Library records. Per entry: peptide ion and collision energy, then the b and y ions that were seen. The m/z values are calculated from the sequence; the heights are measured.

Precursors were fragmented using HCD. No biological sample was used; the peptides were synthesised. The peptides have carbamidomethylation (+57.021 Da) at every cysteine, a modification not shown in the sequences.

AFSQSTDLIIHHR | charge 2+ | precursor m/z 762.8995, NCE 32
175.119,52 "y1"
219.113,60 "b2"
306.145,14 "b3"
312.178,64 "y2"
449.237,100 "y3"
502.785,3 "y8 2+"
521.235,4 "b5"
546.301,13 "y9 2+"
562.321,82 "y4"
610.331,7 "y10 2+"
653.847,31 "y11 2+"
675.405,46 "y5"
727.381,13 "y12 2+"
737.310,7 "b7"
788.489,63 "y6"
903.516,49 "y7"
963.478,5 "b9"
1004.564,58 "y8"
1076.562,4 "b10"
1091.596,94 "y9"
1213.621,5 "b11"
1219.654,13 "y10"
1306.686,37 "y11"
1350.680,4 "b12"

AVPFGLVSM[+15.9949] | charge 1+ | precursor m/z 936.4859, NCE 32
166.053,8 "y1"
171.113,2 "b2"
253.085,35 "y2"
268.166,4 "b3"
352.154,13 "y3"
415.234,100 "b4"
465.238,4 "y4"
472.255,9 "b5"
522.259,7 "y5"
585.340,50 "b6"
669.328,3 "y6"
684.408,10 "b7"
766.380,62 "y7"
771.440,2 "b8"

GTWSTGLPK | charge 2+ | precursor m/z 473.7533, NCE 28
147.113,5 "y1"
159.076,34 "b2"
244.166,67 "y2"
345.156,2 "b3"
357.250,3 "y3"
394.719,45 "y7 2+"
414.271,13 "y4"
432.188,3 "b4"
445.243,4 "y8 2+"
515.319,28 "y5"
602.351,100 "y6"
703.341,2 "b7"
788.430,83 "y7"

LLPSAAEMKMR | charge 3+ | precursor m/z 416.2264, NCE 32
175.119,37 "y1"
227.175,36 "b2"
283.151,20 "y4 2+"
306.159,31 "y2"
347.672,6 "y5 2+"
383.191,31 "y6 2+"
418.710,33 "y7 2+"
434.254,34 "y3"
462.225,78 "y8 2+"
510.752,60 "y9 2+"
565.295,52 "y4"
567.294,4 "y10 2+"
694.337,46 "y5"
765.375,60 "y6"
836.412,63 "y7"
923.444,100 "y8"

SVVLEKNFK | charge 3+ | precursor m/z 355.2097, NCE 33
147.113,26 "y1"
187.108,32 "b2"
286.176,3 "b3"
294.181,29 "y2"
389.727,36 "y6 2+"
408.224,66 "y3"
439.261,13 "y7 2+"
536.319,57 "y4"
665.362,100 "y5"
778.446,76 "y6"
877.514,3 "y7"

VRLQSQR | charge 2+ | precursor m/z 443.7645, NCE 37
175.119,100 "y1"
249.163,3 "b4 2+"
256.177,6 "b2"
303.178,5 "y2"
356.709,4 "b6 2+"
390.210,10 "y3"
394.230,6 "y6 2+"
497.319,9 "b4"
518.268,14 "y4"
584.352,7 "b5"
631.352,40 "y5"
712.410,6 "b6"

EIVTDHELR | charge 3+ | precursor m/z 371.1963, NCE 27
175.119,7 "y1"
243.134,2 "b2"
277.656,48 "y4 2+"
288.203,16 "y2"
335.169,27 "y5 2+"
385.693,100 "y6 2+"
417.246,18 "y3"
435.227,46 "y7 2+"
554.305,23 "y4"
669.331,18 "y5"
770.379,12 "y6"

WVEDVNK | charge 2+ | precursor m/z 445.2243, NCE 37
147.113,29 "y1"
261.156,100 "y2"
286.155,6 "b2"
360.224,39 "y3"
475.251,27 "y4"
604.294,34 "y5"
703.362,27 "y6"

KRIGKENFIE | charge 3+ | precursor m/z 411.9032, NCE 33
148.060,100 "y1"
261.145,6 "y2"
285.203,8 "b2"
292.206,3 "b5 2+"
356.727,6 "b6 2+"
413.748,23 "b7 2+"
455.309,12 "b4"
487.283,56 "b8 2+"
543.825,6 "b9 2+"
583.404,11 "b5"
712.446,14 "b6"
826.489,14 "b7"
973.558,3 "b8"

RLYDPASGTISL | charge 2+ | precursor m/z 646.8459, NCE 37
132.102,15 "y1"
219.134,36 "y2"
332.218,1 "y3"
358.690,4 "b6 2+"
402.206,3 "b7 2+"
433.256,3 "b3"
481.241,3 "b9 2+"
548.283,100 "b4"
645.336,8 "b5"
716.373,35 "b6"
803.405,13 "b7"
860.426,18 "b8"
961.474,36 "b9"
1074.558,8 "b10"
1161.590,2 "b11"

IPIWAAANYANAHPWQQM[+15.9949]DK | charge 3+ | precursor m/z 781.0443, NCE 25
147.113,2 "y1"
211.144,52 "b2"
324.228,24 "b3"
409.175,1 "y3"
474.716,5 "y7 2+"
510.307,13 "b4"
537.234,1 "y4"
543.245,4 "y8 2+"
578.764,1 "y9 2+"
581.345,12 "b5"
635.785,2 "y10 2+"
652.382,5 "b6"
671.304,6 "y11 2+"
697.354,16 "b13 2+"
723.419,1 "b7"
752.836,7 "y12 2+"
809.857,13 "y13 2+"
845.376,27 "y14 2+"
851.372,1 "y6"
880.894,58 "y15 2+"
916.413,71 "y16 2+"
948.424,40 "y7"
1009.452,100 "y17 2+"
1065.994,34 "y18 2+"
1085.483,5 "y8"
1114.521,8 "y19 2+"
1156.520,2 "y9"
1256.642,5 "b12"
1270.563,1 "y10"

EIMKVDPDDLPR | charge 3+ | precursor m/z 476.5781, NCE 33
136.589,3 "y2 2+"
175.119,46 "y1"
243.134,6 "b2"
272.172,99 "y2"
356.685,50 "y6 2+"
385.256,79 "y3"
500.283,100 "y4"
527.780,10 "y9 2+"
593.300,7 "y10 2+"
601.338,8 "b5"
615.310,59 "y5"
712.362,86 "y6"
716.365,2 "b6"
827.389,20 "y7"
926.458,18 "y8"
1054.553,3 "y9"

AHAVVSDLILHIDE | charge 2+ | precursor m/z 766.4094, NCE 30
209.103,100 "b2"
263.087,3 "y2"
280.140,71 "b3"
379.209,37 "b4"
478.277,18 "b5"
513.230,42 "y4"
565.309,3 "b6"
578.827,26 "b11 2+"
626.314,16 "y5"
635.369,9 "b12 2+"
680.336,5 "b7"
692.883,8 "b13 2+"
730.891,15 "y13 2+"
739.398,4 "y6"
793.420,14 "b8"
852.483,6 "y7"
906.504,18 "b9"
967.509,7 "y8"
1019.588,17 "b10"
1054.542,16 "y9"
1153.610,26 "y10"
1252.678,22 "y11"
1323.715,36 "y12"